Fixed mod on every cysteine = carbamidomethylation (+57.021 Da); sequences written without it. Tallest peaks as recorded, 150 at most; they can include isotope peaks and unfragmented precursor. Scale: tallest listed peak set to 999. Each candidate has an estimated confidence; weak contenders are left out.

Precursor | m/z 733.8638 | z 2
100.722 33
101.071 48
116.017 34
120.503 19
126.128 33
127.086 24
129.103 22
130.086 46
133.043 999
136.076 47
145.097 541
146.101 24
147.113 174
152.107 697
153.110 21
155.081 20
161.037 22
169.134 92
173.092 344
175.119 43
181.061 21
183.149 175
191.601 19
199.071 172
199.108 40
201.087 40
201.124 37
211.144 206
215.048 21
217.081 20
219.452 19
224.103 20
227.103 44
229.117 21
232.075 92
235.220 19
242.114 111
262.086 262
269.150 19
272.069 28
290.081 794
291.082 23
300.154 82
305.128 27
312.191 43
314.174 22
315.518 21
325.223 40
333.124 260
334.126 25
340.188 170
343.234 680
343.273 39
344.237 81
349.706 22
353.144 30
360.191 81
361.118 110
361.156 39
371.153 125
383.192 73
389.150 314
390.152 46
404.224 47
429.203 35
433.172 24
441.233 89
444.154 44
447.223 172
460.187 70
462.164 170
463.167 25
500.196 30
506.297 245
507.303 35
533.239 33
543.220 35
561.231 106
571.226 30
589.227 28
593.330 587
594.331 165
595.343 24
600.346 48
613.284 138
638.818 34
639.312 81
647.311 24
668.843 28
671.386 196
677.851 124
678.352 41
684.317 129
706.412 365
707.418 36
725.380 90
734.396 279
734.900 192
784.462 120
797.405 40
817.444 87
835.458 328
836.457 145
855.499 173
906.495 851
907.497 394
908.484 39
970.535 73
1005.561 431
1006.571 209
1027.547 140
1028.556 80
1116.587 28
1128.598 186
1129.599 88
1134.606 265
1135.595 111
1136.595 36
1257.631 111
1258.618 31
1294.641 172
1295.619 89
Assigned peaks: 129.10 -> y1-H2O, 130.09 -> y1-NH3, 133.04 -> imm C(cam), 136.08 -> imm Y, 145.10 -> a2, 146.10 -> a2 M+1, 147.11 -> y1, 155.08 -> b2-H2O, 173.09 -> b2, 201.09 -> internal-AE, 201.12 -> internal-IS, 229.12 -> internal-EV, 232.08 -> internal-AC, 262.09 -> internal-CE-CO, 272.07 -> internal-CE-H2O, 290.08 -> internal-CE, 291.08 -> internal-CE M+1, 300.15 -> internal-EVA, 305.13 -> a3, 314.17 -> internal-AEI, 325.22 -> y2-H2O, 333.12 -> b3, 334.13 -> b3 M+1, 343.23 -> y2, 344.24 -> y2 M+1, 360.19 -> internal-YK[Crotonyl], 361.12 -> internal-ACE, 389.15 -> internal-CEV, 390.15 -> internal-CEV M+1, 444.15 -> b4-H2O, 447.22 -> internal-SYK[Crotonyl], 460.19 -> internal-ACEV, 462.16 -> b4, 463.17 -> b4 M+1, 506.30 -> y3, 507.30 -> y3 M+1, 533.24 -> a5, 543.22 -> b5-H2O, 561.23 -> b5, 593.33 -> y4, 594.33 -> y4 M+1, 638.82 -> y10-H2O²⁺, 639.31 -> y10-NH3²⁺, 706.41 -> y5, 707.42 -> y5 M+1, 817.44 -> y6-H2O, 835.46 -> y6, 836.46 -> y6 M+1, 906.50 -> y7, 907.50 -> y7 M+1, 1005.56 -> y8, 1006.57 -> y8 M+1, 1116.59 -> y9-H2O, 1134.61 -> y9, 1294.64 -> y10
Possible peptides: {"TACEVAEISYK[Crotonyl]K": 0.99}
Mods: crotonylation on K11; Mass error: +0.5 ppm; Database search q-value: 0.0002; Organism: Escherichia coli; Residues whose order the peaks leave open: T1-A2

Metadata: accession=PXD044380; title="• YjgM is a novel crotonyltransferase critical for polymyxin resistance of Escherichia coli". The biological material was derived from Escherichia coli. Sample details: material: whole-cell protein; genotype: wild type; extract: crotonyl-lysine peptide enrichment. Digestion was done with trypsin. Fragmentation by HCD; spectra measured on Q Exactive.